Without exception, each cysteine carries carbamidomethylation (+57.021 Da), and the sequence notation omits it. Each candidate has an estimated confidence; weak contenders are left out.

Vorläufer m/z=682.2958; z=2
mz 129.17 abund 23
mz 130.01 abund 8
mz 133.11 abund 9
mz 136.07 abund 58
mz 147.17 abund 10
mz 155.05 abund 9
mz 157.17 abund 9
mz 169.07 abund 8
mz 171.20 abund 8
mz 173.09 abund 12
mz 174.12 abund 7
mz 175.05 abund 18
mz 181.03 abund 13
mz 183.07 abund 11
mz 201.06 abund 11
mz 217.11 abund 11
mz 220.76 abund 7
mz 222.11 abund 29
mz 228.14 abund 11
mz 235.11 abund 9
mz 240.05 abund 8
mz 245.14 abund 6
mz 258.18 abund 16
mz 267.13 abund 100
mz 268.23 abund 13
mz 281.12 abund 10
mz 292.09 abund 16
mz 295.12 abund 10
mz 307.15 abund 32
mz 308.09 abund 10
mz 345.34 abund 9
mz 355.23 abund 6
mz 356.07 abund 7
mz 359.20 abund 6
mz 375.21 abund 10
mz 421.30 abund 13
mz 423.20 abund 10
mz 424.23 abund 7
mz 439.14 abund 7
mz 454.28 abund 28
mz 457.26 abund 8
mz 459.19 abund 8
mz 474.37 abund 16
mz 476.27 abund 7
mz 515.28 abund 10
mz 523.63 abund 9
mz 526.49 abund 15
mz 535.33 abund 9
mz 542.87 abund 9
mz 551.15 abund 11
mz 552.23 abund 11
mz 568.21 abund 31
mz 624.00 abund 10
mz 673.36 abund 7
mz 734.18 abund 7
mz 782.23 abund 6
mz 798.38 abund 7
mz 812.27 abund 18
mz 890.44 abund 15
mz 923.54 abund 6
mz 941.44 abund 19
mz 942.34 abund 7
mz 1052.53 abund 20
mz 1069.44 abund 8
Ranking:
- MYQEMINFCK - 99%
Formula: C59H90N14O17S3
Theoretical neutral mass: 1362.5771 Da
Matched intensity: 44%
Bonds covered: 7 of 9
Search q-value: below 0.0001
Protein: Isocitrate dehydrogenase [NADP] (MSMEG_1654, A0QSZ3)
Location: 387-396
Organism: Mycolicibacterium smegmatis
Annotation: 147.17 = y1; 307.15 = y2; 454.28 = y3; 568.21 = y4; 812.27 = y6; 941.44 = y7; 1069.44 = y8; 295.12 = b2; 423.20 = b3; 552.23 = b4; 129.17 = y1-H2O; 923.54 = y7-H2O; 267.13 = a2; 535.33 = y8 2+ or b4-NH3; 673.36 = parent-H2O 2+; 136.07 = imm(Y); 942.34 = y7 isotope

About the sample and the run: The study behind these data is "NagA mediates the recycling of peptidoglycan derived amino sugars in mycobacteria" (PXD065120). This sample is of Mycolicibacterium smegmatis origin. Experimental condition: material: whole cells; medium: Middlebrook 7H9; time: mid-exponential phase (OD600 0.8); genotype: wild type. The enzyme used for digestion was trypsin. Analysis was carried out on Orbitrap Fusion. Fragments were measured at unit resolution, so match them within 0.5 m/z.